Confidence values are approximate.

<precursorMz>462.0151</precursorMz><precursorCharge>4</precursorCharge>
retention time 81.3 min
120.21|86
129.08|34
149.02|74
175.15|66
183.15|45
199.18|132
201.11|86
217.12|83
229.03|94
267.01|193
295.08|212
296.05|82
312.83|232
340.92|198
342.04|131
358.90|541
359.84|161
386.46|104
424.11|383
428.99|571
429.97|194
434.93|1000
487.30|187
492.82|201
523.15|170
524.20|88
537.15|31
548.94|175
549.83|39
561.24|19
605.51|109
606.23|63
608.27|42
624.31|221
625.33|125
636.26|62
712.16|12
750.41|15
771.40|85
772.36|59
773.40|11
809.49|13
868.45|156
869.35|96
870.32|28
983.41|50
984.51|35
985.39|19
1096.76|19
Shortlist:
1. FFEVILIDPFHKAIR	0.99
Modified residues: none | Chemical formula: C91H137N21O20 | Precursor error: -1.9 ppm | Protein match: Large ribosomal subunit protein eL15 (Rpl15, Q9CZM2) | Protein's organism: Mus musculus | Order taken from the database: K12-I14
Assignments:
* 175.15 = y1
* 267.01 = a2
* 295.08 = b2
* 312.83 = y5++
* 386.46 = y6++
* 424.11 = b3
* 434.93 = y7++
* 487.30 = y4
* 523.15 = b4
* 548.94 = y9++
* 605.51 = y10++
* 606.23 = y5-H2O
* 608.27 = a5
* 624.31 = y5
* 636.26 = b5
* 771.40 = y6
* 868.45 = y7
* 869.35 = y7 isotope
* 983.41 = y8
* 984.51 = y8 isotope

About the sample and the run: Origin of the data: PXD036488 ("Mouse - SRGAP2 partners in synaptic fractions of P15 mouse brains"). The analysed material came from Mus musculus. Sample conditions: strain: Swiss; material: brain synaptic membrane fraction; time: postnatal day 15; extract: co-immunoprecipitation, on-bead tryptic digest. Protease for the digest: trypsin. MS instrument: Orbitrap Fusion | fragmentation: HCD. Expect fragment mass errors of up to 0.5 m/z.